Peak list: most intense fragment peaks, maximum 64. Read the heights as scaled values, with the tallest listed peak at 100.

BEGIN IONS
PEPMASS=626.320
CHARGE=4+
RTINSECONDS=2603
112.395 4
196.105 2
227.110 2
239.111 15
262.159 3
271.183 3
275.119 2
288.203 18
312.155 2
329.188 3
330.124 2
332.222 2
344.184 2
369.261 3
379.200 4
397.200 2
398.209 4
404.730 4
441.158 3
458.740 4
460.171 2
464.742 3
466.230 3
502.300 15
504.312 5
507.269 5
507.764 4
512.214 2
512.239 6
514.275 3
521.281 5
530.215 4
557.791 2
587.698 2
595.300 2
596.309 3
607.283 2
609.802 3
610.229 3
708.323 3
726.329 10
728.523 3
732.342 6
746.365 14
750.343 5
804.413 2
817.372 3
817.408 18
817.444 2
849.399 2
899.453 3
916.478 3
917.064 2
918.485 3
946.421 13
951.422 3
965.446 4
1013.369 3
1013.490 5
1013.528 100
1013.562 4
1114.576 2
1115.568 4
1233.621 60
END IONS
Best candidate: ADDVRFIVPTGNFGDILAGYYAK
Reliability: 0.60
Neutral mass: 2501.251 Da
Labelled peaks:
ion	m/z
b9	1013.53
b7	817.41
b9++	507.27
b8++	458.74
b8	916.48
b8-NH3	899.45
b10	1114.58
b10++	557.79
int(DDV)	330.12

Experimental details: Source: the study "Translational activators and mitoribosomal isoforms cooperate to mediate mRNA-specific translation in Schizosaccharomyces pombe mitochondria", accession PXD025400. Organism: Schizosaccharomyces pombe 927. Digestion of the proteins employed trypsin. Analysis was carried out on timsTOF Pro.